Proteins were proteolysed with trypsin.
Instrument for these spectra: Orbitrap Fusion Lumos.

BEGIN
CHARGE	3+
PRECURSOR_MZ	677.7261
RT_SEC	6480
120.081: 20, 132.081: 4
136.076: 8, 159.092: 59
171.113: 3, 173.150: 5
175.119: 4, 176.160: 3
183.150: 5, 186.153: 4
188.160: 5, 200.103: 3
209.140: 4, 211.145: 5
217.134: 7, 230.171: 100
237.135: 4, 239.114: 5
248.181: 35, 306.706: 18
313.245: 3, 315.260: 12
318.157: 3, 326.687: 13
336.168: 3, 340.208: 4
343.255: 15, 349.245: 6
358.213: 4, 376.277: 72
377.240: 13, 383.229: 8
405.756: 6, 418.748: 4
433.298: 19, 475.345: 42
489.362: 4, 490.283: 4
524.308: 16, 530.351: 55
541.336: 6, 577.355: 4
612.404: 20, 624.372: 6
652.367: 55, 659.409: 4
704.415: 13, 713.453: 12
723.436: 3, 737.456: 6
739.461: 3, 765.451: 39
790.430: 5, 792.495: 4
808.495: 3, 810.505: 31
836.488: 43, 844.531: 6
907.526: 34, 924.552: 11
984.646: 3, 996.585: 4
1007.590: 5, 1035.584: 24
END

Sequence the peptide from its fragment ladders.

Neutral precursor mass: 2030.156 Da, from m/z 677.7261 at charge 3+.

Stepping through the y ions from the C-terminus, beginning from water plus a proton (19.018):
y1 376.277: +357.259 = K(+229.16)
y2 475.345: +99.068 = V
y3 612.404: +137.059 = H
y4 713.453: +101.049 = T
y5 810.505: +97.052 = P
y6 996.585: +186.080 = W
The last y ion falls 1034.58 short of MH+, which corresponds to an unassigned stretch

b series (read from the N-terminus; start 1.007, a proton):
b1 377.240: +376.233 = F with the terminal +229.16
b2 524.308: +147.068 = F
b3 652.367: +128.059 = Q
b4 765.451: +113.084 = L/I
b5 836.488: +71.037 = A
b6 907.526: +71.038 = A
b7 1035.584: +128.058 = Q

The peptide [TMT6plex]-FFQLAAQWPTHVK[TMT6plex] is the match, with a theoretical mass of 2030.151 Da. Caveat: nothing in these steps tells L from I.

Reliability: high
Ions assigned: y_1 +K[TMT6plex] = 376.28 | y_2 +V = 475.35 | y_3 +H = 612.40 | y_3^2+ = 306.71 | y_4 +T = 713.45 | y_5 +P = 810.51 | y_5^2+ = 405.76 | y_6 +W = 996.59 | b_1 +[TMT6plex]-F = 377.24 | b_2 +F = 524.31 | b_3 +Q = 652.37 | b_4 +L = 765.45 | b_5 +A = 836.49 | b_6 +A = 907.53 | b_7 +Q = 1035.58 | y_5-H2O = 792.50 | y_6-NH3^2+ = 490.28 | a_1 = 349.25 | a_3 = 624.37 | a_4 = 737.46 | a_5 = 808.50 | a_7 = 1007.59 | internal AQ = 200.10 | internal HV-CO = 209.14 | internal HV = 237.14 | internal TH = 239.11 | internal PTH-H2O = 318.16 | internal PTH = 336.17 | imm F = 120.08 | imm W = 159.09 | whole tag = 230.17